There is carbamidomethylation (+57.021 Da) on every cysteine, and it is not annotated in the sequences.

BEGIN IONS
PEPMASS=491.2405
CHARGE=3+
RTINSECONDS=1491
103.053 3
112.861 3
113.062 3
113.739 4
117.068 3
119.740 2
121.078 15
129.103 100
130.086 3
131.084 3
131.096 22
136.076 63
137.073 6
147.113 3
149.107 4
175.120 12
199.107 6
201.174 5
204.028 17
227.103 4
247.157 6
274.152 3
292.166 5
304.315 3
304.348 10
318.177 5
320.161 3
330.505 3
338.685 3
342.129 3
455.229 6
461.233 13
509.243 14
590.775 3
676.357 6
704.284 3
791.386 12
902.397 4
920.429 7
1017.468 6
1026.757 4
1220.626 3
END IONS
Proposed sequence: YKYPEDSKE[+14.0157]E[+14.0157]R
Estimated confidence: fairly high
Elemental formula: C65H98N16O23
Matched intensity: 39%
Order taken from the database: Y1-K2, S7-K8
Annotation: 136.076 Y immonium, 175.120 y1, 274.152 b2-H2O, 292.166 b2, 318.177 y2, 338.685 y5++, 342.129 PED internal, 455.229 b3, 461.233 y3, 509.243 y8++, 590.775 y9++, 676.357 y5, 791.386 y6, 920.429 y7, 1017.468 y8

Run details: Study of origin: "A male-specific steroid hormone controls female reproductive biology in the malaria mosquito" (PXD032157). Sample origin: Anopheles gambiae str. PEST. Sample details: material: female atrium (lower reproductive tract); treatment: mated to unlabelled male; time: 24 hours post-mating; extract: pellet (insoluble fraction). Enzyme used for proteolysis: trypsin. Measured on Q Exactive HF (HCD).